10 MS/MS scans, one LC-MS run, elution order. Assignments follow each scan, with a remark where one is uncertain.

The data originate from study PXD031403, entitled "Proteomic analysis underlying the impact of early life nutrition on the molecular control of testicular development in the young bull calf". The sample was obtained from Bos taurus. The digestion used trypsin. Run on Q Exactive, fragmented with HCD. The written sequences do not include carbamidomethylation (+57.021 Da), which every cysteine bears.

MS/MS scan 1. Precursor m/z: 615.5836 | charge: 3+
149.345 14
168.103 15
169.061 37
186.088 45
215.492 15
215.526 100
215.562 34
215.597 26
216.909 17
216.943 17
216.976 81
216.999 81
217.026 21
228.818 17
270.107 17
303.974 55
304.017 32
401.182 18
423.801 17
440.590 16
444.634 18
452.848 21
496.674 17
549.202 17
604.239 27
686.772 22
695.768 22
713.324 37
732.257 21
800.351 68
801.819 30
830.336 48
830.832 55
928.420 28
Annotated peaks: 169.06 is b2-NH3, 186.09 is b2, 270.11 is internal GPD, 686.77 is y13-H2O^2+, 695.77 is y13^2+, 713.32 is y6, 800.35 is y7, 801.82 is y15^2+, 830.34 is y16^2+, 830.83 is y16^2+ M+1, 928.42 is y9
Candidate: GQGPDEAM(ox)DGASGENEHK
Chance of being right: 90%
Formula: C71H109N23O33S
Bond coverage: 6 of 17
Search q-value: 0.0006
Order not fixed by the main ion series: G1-Q2, P4-D5, E6-D9, G10-A11, G13-K18

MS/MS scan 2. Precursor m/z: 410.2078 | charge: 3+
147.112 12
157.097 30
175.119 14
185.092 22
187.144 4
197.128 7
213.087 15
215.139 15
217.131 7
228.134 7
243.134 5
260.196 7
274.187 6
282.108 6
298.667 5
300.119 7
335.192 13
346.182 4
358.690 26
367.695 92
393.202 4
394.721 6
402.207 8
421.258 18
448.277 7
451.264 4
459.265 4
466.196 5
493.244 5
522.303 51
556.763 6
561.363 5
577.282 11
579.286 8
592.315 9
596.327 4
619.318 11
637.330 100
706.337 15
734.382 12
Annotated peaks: 175.12 is y1, 228.13 is b2, 298.67 is y5^2+, 346.18 is y3, 459.27 is y4, 556.76 is y9-NH3^2+, 596.33 is y5
Candidate: VQEFEHINGR
Chance of being right: 90%
Formula: C53H81N17O17
Bond coverage: 5 of 9
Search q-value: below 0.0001
Protein match: Chromodomain helicase DNA binding protein 3 (CHD3, A0A3Q1M3Y2)
Order not fixed by the main ion series: V1-Q2, E3-E5, N8-G9

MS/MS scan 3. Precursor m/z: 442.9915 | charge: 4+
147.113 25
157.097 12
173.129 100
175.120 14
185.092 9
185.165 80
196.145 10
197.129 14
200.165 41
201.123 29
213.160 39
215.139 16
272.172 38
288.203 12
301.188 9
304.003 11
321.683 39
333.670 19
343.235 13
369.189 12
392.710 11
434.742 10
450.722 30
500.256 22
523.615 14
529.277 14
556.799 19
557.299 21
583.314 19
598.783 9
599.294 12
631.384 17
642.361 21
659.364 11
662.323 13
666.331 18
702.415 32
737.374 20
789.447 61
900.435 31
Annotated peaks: 147.11 is y1, 173.13 is a2, 201.12 is b2, 369.19 is y6-NH3^2+, 392.71 is b8-H2O^2+, 523.62 is y14^3+, 583.31 is y10^2+, 737.37 is y6-NH3
Candidate: SLSSTKPTVNEHDLLK
Chance of being right: 60%

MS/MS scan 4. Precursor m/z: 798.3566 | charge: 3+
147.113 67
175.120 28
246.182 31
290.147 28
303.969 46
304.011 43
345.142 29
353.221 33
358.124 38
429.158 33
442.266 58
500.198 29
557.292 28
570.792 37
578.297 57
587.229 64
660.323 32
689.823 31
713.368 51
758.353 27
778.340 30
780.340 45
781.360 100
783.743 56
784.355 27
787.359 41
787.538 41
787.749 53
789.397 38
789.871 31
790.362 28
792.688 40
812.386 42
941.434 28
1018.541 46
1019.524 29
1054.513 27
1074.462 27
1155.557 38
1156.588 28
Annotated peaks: 147.11 is y1, 246.18 is y2, 578.30 is y10^2+, 758.35 is y13^2+, 792.69 is parent-NH3^3+, 812.39 is y7, 941.43 is y8, 1054.51 is y9, 1074.46 is b18^2+, 1155.56 is y10
Candidate: KNEDDFECVTTLEGHENEVK
Chance of being right: 90%
Formula: C99H153N27O40S
Bond coverage: 7 of 19
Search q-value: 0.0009
Protein match: Probable cytosolic iron-sulfur protein assembly protein CIAO1 (CIAO1, Q32PJ6)
Order not fixed by the main ion series: K1-E7, C8-T10, G14-E18

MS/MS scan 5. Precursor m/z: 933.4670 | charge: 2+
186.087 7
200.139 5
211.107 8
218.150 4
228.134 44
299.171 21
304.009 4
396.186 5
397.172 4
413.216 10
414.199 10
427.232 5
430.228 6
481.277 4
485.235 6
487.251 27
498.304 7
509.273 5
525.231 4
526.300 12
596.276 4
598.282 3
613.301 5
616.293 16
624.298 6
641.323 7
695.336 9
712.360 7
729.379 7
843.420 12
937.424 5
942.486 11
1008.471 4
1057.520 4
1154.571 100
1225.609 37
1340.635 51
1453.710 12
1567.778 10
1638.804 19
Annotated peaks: 186.09 is internal AN, 200.14 is a2, 211.11 is b2-NH3, 218.15 is y2, 228.13 is b2, 299.17 is b3, 396.19 is b4-NH3, 413.22 is b4, 414.20 is internal ANLD, 427.23 is internal QANL, 430.23 is y4, 487.25 is y5, 498.30 is a5, 509.27 is b5-NH3, 526.30 is b5, 598.28 is y6-H2O, 613.30 is y12^2+, 616.29 is y6, 624.30 is b6-NH3, 641.32 is b6, 695.34 is b7-NH3, 712.36 is b7, 729.38 is y7, 843.42 is y8, 942.49 is y9, 1057.52 is y10, 1154.57 is y11, 1225.61 is y12, 1340.64 is y13, 1453.71 is y14, 1567.78 is y15, 1638.80 is y16
Candidate: VQANLDAPDVNIEGPDAK
Chance of being right: 99%
Formula: C79H128N22O30
Bond coverage: 14 of 17
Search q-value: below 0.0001
Protein match: AHNAK nucleoprotein (AHNAK, A0A3Q1NE82)
Order not fixed by the main ion series: V1-Q2, P15-D16, A17-K18

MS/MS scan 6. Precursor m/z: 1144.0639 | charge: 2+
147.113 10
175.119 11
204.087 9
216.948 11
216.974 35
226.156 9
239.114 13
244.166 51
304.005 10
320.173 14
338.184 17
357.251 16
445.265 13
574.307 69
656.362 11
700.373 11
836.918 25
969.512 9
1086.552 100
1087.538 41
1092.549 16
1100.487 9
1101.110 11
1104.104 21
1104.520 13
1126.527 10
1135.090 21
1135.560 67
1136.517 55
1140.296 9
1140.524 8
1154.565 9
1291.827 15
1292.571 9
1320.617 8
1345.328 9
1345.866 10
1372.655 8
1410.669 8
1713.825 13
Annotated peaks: 175.12 is y1, 445.27 is y4, 574.31 is y5, 700.37 is y13^2+, 836.92 is y16^2+, 969.51 is y9-NH3, 1086.55 is y21^2+, 1135.56 is parent-NH3^2+, 1713.83 is b17
Candidate: DLGLSESGEEVNAAILDEGGRR
Chance of being right: 90%
Formula: C93H155N29O38
Bond coverage: 6 of 21
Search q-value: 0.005
Protein match: Protein disulfide-isomerase A4 (PDIA4, Q29RV1)
Order not fixed by the main ion series: L2-E6, S7-E9, E10-D17, G19-R21

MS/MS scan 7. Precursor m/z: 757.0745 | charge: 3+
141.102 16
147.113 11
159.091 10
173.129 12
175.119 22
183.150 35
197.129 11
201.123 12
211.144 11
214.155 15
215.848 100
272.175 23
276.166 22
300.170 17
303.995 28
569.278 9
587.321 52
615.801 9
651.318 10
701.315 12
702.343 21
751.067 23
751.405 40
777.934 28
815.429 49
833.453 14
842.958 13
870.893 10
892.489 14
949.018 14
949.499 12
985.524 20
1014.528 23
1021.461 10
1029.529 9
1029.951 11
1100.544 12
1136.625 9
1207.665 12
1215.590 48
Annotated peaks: 175.12 is y1, 214.16 is a2, 569.28 is b5-NH3, 615.80 is b11-H2O^2+, 751.07 is parent-H2O^3+, 751.41 is parent-H2O^3+ M+1, 777.93 is y13^2+, 833.45 is y14-H2O^2+, 949.02 is y16^2+, 1014.53 is y17^2+, 1136.63 is y9, 1207.67 is y10
Candidate: QLMNVEPIHADVLLETYKR
Chance of being right: 90%
Formula: C101H165N27O30S
Bond coverage: 6 of 18
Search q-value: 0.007
Protein match: Receptor-type tyrosine-protein phosphatase C (PTPRC, A0AAA9S9Q3)
Order not fixed by the main ion series: Q1-L2, N4-E6, P7-H9, D11-K18

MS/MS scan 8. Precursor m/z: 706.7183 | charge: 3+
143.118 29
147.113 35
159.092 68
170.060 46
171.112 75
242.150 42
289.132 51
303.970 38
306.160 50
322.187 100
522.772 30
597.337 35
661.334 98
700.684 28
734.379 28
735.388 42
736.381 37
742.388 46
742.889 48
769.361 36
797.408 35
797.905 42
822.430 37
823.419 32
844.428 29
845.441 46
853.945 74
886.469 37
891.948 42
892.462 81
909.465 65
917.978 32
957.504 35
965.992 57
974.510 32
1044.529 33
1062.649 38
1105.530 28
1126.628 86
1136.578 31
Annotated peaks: 143.12 is a2, 171.11 is b2, 597.34 is y5-CH4SO, 661.33 is y5, 797.41 is y14^2+, 797.91 is y14^2+ M+1, 845.44 is y7, 853.95 is y15^2+, 909.47 is y16-NH3^2+, 917.98 is y16^2+, 965.99 is y17-NH3^2+, 974.51 is y17^2+, 1126.63 is y10
Candidate: VAIQLNDTHPALAIPELM(ox)R
Chance of being right: 90%
Formula: C93H156N26O28S
Bond coverage: 7 of 18
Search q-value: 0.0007
Protein match: Glycogen phosphorylase, brain form (PYGB, Q3B7M9)
Order not fixed by the main ion series: V1-A2, N6-H9, P10-L12, A13-I14, P15-R19

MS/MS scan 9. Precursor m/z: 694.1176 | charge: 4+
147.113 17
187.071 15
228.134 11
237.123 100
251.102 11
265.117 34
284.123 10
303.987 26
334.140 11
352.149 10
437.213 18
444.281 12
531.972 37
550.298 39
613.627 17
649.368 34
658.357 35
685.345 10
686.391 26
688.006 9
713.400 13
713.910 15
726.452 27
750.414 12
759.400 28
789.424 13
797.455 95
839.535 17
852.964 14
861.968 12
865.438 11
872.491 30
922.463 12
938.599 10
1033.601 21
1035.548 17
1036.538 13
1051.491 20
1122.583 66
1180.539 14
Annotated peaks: 147.11 is y1, 187.07 is internal GE, 228.13 is internal QV, 284.12 is internal PAD, 437.21 is b4, 444.28 is y4, 531.97 is y15^3+, 550.30 is b5, 649.37 is b6, 713.40 is y13^2+, 726.45 is y7, 750.41 is b7, 797.46 is y15^2+, 839.54 is y8, 852.96 is y16-H2O^2+, 861.97 is y16^2+, 865.44 is b8, 922.46 is b9, 938.60 is y9, 1051.49 is b10, 1180.54 is b11
Candidate: AHVEIVTDGEEPADMIQVLGPKPSLK
Chance of being right: 99%
Formula: C122H201N31O40S
Bond coverage: 14 of 25
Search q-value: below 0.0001
Protein match: Macrophage-capping protein (CAPG, Q865V6)
Order not fixed by the main ion series: A1-E4, P12-A13, D14-Q17, G20-K22, P23-L25
Likely also present: TYSYLTPDLWK (2+), giving 265.12 is b2, 352.15 is b3, 658.36 is y5, 759.40 is y6, 872.49 is y7, 1035.55 is y8, 1122.58 is y9

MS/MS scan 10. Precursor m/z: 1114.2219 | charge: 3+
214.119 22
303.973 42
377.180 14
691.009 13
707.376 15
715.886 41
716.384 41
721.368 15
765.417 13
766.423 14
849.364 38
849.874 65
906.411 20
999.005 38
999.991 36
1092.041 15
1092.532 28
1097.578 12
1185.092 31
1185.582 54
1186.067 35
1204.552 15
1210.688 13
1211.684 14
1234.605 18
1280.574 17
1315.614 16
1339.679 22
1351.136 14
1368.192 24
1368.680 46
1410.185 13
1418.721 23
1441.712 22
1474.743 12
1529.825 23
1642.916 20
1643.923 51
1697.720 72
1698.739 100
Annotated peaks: 214.12 is b2, 377.18 is b3, 999.01 is y18^2+, 1092.04 is y20^2+, 1185.09 is y21^2+, 1234.61 is y22^2+, 1339.68 is y24^2+, 1368.19 is y25^2+, 1410.19 is y26-NH3^2+, 1418.72 is y26^2+, 1441.71 is b13
Candidate: VNYQTGPIVWGEPGTNGQHAFYQLIHQGTK
Chance of being right: 90%
Formula: C152H222N42O44
Bond coverage: 10 of 29
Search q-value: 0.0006
Protein match: Glucose-6-phosphate isomerase (GPI, Q3ZBD7)
Order not fixed by the main ion series: V1-N2, P7-I8, G11-E12, G14-K30